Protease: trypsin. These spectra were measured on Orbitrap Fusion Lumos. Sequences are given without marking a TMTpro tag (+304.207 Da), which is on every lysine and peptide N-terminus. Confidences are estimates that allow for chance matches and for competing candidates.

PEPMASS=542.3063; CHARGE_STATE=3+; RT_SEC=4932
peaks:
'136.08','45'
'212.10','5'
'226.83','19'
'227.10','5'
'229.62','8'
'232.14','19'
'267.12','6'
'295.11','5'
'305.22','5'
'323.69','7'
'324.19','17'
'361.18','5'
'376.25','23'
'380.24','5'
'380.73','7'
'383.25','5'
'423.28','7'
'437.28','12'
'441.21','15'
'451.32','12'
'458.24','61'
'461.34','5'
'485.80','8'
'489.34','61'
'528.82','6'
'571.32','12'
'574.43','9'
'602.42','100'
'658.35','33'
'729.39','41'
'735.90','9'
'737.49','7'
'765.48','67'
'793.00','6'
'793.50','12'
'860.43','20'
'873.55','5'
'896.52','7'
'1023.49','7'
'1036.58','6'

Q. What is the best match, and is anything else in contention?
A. ALIYMASLPEGR (almost certain)

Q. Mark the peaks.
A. 136.08 = Imm-Y, 227.10 = int(PE), 229.62 = y4(2+), 232.14 = y2, 267.12 = int(YM-CO), 295.11 = int(YM), 305.22 = tag ion, 361.18 = y3, 376.25 = b1, 441.21 = y4-NH3, 458.24 = y4, 461.34 = a2, 489.34 = b2, 571.32 = y5, 574.43 = a3, 602.42 = b3, 658.35 = y6, 729.39 = y7, 737.49 = a4, 765.48 = b4, 860.43 = y8, 896.52 = b5, 1023.49 = y9, 1036.58 = b7-H2O